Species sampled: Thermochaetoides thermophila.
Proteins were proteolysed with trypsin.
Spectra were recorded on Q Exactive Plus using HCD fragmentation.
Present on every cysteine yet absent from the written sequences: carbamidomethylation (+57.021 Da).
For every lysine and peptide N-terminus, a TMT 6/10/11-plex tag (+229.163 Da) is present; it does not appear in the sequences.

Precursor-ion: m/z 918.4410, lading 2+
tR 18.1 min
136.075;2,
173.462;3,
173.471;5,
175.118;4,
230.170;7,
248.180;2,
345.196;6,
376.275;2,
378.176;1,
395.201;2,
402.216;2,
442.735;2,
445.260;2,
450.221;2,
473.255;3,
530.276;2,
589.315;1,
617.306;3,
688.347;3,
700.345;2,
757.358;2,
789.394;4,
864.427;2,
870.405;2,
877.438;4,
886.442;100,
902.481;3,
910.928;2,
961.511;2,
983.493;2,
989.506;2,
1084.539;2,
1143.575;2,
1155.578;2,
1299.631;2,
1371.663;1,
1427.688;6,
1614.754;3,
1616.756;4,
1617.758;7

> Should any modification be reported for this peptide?
Yes, list oxidation on M10.

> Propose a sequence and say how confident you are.
DGAGSATLSM(ox)AYAGYR
P(correct): 99%
Could also be: none

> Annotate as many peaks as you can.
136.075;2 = Imm-Y,
173.462;3 = ?,
173.471;5 = ?,
175.118;4 = y1,
230.170;7 = tag ion,
248.180;2 = ?,
345.196;6 = b1,
376.275;2 = ?,
378.176;1 = y3-NH3,
395.201;2 = y3,
402.216;2 = b2,
442.735;2 = ?,
445.260;2 = a3,
450.221;2 = ?,
473.255;3 = b3,
530.276;2 = b4,
589.315;1 = a5,
617.306;3 = b5,
688.347;3 = b6,
700.345;2 = y6,
757.358;2 = ?,
789.394;4 = b7,
864.427;2 = ?,
870.405;2 = y8-CH4SO,
877.438;4 = ?,
886.442;100 = precursor-CH4SO 2+,
902.481;3 = b8,
910.928;2 = ?,
961.511;2 = a9,
983.493;2 = y9-CH4SO,
989.506;2 = b9,
1084.539;2 = y10-CH4SO,
1143.575;2 = b11-CH4SO,
1155.578;2 = y11-CH4SO,
1299.631;2 = y13-CH4SO,
1371.663;1 = ?,
1427.688;6 = y15-CH4SO,
1614.754;3 = ?,
1616.756;4 = ?,
1617.758;7 = ?

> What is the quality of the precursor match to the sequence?
The theoretical value, m/z 918.4434, yields a relative error of -2.6 ppm.

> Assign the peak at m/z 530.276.
m/z 530.276 is assigned as b4, that is, the first 4 residues (DGAG), charge 1+.